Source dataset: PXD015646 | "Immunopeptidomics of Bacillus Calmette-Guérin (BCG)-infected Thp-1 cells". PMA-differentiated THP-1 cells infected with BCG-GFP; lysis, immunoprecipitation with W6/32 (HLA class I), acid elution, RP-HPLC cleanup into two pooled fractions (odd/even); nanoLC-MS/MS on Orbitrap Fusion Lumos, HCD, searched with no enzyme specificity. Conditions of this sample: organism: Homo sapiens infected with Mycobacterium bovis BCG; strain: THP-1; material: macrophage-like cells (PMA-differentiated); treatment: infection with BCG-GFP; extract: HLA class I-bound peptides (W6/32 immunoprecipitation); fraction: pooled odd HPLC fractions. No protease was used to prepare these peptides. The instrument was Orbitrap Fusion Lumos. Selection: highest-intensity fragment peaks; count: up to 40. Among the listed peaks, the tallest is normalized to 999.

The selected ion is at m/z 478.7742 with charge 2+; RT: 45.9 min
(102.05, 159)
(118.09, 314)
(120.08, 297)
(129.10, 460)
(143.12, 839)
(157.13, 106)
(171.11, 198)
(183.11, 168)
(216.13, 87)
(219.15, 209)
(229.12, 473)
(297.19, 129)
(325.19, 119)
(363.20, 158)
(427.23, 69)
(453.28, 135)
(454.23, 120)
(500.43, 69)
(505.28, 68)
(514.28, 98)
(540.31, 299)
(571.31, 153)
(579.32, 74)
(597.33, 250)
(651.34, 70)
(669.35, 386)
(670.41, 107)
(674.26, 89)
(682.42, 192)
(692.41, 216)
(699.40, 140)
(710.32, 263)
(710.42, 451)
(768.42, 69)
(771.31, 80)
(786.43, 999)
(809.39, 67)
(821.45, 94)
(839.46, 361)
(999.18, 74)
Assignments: 118.09 y1 +V; 514.28 y5; 571.31 y6 +G; 699.40 y7 +K; 786.43 y8 +S; 171.11 b2 +GL; 540.31 b6; 597.33 b7 +G; 710.42 b8 +L; 839.46 b9 +E; 229.12 y2-H2O; 768.42 y8-H2O; 579.32 b7-H2O; 692.41 b8-H2O; 821.45 b9-H2O; 143.12 a2; 682.42 a8; 216.13 int SK; 325.19 int GPGL; 102.05 immonium E
Leading candidate: GLSKGPGLEV 0.99
Formula: C42H73N11O14
Theoretical neutral mass: 955.5338 Da
Cleavages seen: 8 of 9
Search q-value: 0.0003
From protein: FH1/FH2 domain-containing protein 1 (FHOD1, Q9Y613)
Location: 1155-1164
Measured neutral mass: 955.534 Da
Residues whose order the peaks leave open: G1-L2